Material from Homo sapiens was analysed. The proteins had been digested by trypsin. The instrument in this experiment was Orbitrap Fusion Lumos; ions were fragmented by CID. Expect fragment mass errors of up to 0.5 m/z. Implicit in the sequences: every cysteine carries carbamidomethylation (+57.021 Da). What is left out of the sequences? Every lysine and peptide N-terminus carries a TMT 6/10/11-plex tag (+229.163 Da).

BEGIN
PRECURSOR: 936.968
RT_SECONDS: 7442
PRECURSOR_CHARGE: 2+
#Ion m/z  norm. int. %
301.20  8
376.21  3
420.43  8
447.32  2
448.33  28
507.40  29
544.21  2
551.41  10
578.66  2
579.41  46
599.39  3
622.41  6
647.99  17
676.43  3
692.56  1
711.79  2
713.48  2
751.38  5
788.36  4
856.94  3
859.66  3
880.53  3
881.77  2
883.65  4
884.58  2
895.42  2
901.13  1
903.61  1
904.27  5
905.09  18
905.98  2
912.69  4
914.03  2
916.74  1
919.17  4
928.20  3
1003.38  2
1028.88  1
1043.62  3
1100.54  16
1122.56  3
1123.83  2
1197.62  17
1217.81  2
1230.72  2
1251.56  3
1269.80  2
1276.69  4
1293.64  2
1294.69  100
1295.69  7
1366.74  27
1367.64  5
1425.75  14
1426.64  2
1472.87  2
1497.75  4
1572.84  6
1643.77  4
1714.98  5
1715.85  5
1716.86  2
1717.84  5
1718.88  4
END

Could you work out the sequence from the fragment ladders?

The neutral mass calculated from the precursor m/z 936.968 and charge 2+ is 1871.921 Da.

The y series goes from the C-terminus, and its starting value is water plus a proton (19.018):
y1 376.21: +357.19 = K(+229.16)
y2 507.40: +131.19 = M
y3 622.41: +115.01 = D
y4 751.38: +128.97 = E
y5 880.53: +129.15 = E
y6 1043.62: +163.09 = Y
y7 1100.54: +56.92 = G
y8 1197.62: +97.08 = P
y9 1294.69: +97.07 = P
y10 1425.75: +131.06 = M
y11 1572.84: +147.09 = F
What remains between the final y ion and the whole peptide (MH+)? 300.09 = A with the terminal +229.16

Reading from the N-terminal end, the b series starts at a proton (1.007):
b1 301.20: +300.19 = A with the terminal +229.16
b2 448.33: +147.13 = F
b3 579.41: +131.08 = M
b4 676.43: +97.02 = P
b? 1122.56: +446.13 = a stretch of undetermined residues
b? 1251.56: +129.00 = E
b? 1366.74: +115.18 = D
b? 1497.75: +131.01 = M
MH+ minus water minus the last b ion: 357.17 = K(+229.16)

This spectrum was matched to AFMPPGYEEDMK, which has a computed mass of 1871.920 Da.

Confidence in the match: 99%
Fragment annotation:
mz,ion
301.20,b1
376.21,y1
420.43,a2
448.33,b2
507.40,y2
551.41,a3
579.41,b3
599.39,y8++
622.41,y3
647.99,y9++
676.43,b4
751.38,y4
880.53,y5
928.20,parent-H2O++
1043.62,y6
1100.54,y7
1122.56,b8
1197.62,y8
1251.56,b9
1276.69,y9-H2O
1294.69,y9
1295.69,y9 isotope
1366.74,b10
1367.64,b10 isotope
1425.75,y10
1426.64,y10 isotope
1497.75,b11
1572.84,y11